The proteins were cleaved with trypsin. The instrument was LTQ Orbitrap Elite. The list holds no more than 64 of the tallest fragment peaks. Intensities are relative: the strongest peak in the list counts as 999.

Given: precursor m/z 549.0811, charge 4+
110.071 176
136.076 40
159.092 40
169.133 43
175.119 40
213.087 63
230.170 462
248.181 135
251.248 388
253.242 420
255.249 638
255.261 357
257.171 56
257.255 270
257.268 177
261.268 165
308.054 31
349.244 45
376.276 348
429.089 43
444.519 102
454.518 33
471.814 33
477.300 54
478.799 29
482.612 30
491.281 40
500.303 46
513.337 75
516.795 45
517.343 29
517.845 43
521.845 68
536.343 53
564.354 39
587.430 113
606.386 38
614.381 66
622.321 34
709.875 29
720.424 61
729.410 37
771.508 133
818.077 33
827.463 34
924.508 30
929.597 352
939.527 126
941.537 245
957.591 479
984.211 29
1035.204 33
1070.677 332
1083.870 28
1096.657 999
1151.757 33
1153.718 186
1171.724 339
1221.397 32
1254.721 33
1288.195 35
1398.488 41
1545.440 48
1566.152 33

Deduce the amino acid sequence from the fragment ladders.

Precursor m/z = 549.0811, charge = 4+, neutral mass = 2192.295 Da.

y ladder (C-terminus first), start = water + proton (19.018):
y1 376.276: +357.258 = K(+229.16)
y2 513.337: +137.061 = H
y3 614.381: +101.044 = T
y4 729.410: +115.029 = D
Final y -> MH+: 1463.89 = residues not identified by this step

Here is the b series, read from the N-terminus and starting from a proton (1.007):
b1 587.430: +586.423 = K(+229.16) with the terminal +229.16
b3 771.508: +184.078 = a gap, perhaps P + S
b4 957.591: +186.083 = W
b5 1070.677: +113.086 = L/I
b6 1171.724: +101.047 = T

From b 1171.724, y 729.410 and the neutral mass: 293.18 = a gap, perhaps H + R

That gives [+229.1629]-K[+229.1629]<184.078>WLT<293.18>DTHK[+229.1629]; these steps do not settle the rest. Any L could be I.

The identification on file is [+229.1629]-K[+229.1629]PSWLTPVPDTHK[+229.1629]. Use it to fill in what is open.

Gap 184.078 -> PS (184.085)
Gap 293.18 -> PVP (293.174)
Calculated mass 2192.293 Da; observed 2192.295 Da.

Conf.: 99%
Fragment assignments: 376.276 y(1), 513.337 y(2), 257.171 y(2)++, 614.381 y(3), 729.410 y(4), 587.430 b(1), 771.508 b(3), 957.591 b(4), 1070.677 b(5), 1171.724 b(6), 1153.718 b(6)-H2O, 929.597 a(4), 110.071 Imm-H, 159.092 Imm-W, 230.170 cleaved tag